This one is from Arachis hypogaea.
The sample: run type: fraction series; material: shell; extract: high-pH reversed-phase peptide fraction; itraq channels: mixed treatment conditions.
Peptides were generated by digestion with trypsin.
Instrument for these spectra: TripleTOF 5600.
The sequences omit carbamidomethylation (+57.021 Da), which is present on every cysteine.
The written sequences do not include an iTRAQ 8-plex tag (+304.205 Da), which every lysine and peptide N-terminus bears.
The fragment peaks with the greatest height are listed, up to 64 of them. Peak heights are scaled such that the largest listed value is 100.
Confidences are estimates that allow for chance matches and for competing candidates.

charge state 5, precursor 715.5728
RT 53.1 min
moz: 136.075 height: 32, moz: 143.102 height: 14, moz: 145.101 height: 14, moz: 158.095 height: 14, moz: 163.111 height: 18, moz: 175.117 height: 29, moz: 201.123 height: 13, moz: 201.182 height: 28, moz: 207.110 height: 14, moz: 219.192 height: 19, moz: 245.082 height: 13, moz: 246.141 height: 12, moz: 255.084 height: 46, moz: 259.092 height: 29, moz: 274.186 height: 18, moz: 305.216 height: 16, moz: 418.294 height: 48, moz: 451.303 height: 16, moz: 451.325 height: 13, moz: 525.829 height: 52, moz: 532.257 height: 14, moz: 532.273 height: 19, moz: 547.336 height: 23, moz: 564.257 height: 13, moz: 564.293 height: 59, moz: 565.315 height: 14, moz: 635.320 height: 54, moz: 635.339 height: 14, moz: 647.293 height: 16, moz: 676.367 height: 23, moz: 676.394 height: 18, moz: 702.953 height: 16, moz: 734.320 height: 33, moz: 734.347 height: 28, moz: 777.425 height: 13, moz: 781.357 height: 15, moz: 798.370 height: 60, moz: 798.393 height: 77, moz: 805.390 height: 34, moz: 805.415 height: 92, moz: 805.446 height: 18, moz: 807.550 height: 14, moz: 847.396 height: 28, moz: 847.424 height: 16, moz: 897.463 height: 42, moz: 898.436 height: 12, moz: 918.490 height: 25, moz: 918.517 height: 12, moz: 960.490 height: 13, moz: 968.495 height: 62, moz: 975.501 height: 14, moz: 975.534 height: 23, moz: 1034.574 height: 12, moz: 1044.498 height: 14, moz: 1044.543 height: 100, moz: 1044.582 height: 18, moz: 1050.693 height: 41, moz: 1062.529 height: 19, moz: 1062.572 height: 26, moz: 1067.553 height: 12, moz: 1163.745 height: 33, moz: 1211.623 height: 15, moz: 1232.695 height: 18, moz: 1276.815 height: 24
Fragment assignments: 175.12 y1, 274.19 y2, 532.27 y4, 647.29 y5, 734.32 y6, 847.42 y7, 960.49 y8, 1050.69 b4, 525.83 b4 2+, 1163.75 b5, 1276.82 b6, 702.95 b7 2+, 158.10 y1-NH3
Ranked matches:
- KVVDILQQENVNFESFDILSDEEVR, probability 90%
Mods: only the fixed ones | Theoretical neutral mass: 3572.8824 Da | Precursor error: -15.3 ppm | Share of listed intensity explained: 19% | Taxon: Arachis hypogaea